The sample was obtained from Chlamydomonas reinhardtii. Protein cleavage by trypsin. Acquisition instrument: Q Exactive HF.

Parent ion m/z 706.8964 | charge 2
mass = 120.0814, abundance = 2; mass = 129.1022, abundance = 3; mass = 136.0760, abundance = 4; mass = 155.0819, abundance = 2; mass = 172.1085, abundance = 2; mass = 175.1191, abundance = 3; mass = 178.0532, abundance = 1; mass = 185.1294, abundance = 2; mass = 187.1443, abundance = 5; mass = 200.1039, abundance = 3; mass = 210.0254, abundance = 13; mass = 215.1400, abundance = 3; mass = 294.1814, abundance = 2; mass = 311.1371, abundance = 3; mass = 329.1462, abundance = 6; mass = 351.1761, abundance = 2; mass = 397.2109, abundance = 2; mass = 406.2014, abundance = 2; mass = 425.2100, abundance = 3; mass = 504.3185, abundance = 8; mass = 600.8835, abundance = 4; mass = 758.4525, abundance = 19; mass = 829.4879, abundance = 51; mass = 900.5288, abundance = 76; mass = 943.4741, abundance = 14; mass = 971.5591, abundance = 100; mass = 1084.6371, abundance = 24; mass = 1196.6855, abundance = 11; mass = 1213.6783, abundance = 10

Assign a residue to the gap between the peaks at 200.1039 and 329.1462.
The difference is 129.0423, which corresponds to glutamate (E), residue mass 129.0426.

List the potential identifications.
QAELAAASLQALAR, almost certain

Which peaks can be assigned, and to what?
m/z 172.1085: a(2)
m/z 175.1191: y(1)
m/z 185.1294: int. LA
m/z 200.1039: b(2)
m/z 311.1371: b(3)-H2O
m/z 329.1462: b(3)
m/z 425.2100: b(4)-NH3
m/z 758.4525: y(7)
m/z 829.4879: y(8)
m/z 900.5288: y(9)
m/z 971.5591: y(10)
m/z 1084.6371: y(11)
m/z 1213.6783: y(12)

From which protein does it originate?
FAD/NAD(P)-binding domain-containing protein (CHLRE_12g555803v5, A0A2K3D749), residues 368 to 381.

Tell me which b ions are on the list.
b2 and b3.

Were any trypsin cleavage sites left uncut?
No site was missed.

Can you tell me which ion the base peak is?
You are looking at y(10) at m/z 971.5591, which corresponds to the last 10 residues (AAASLQALAR), charge 1+.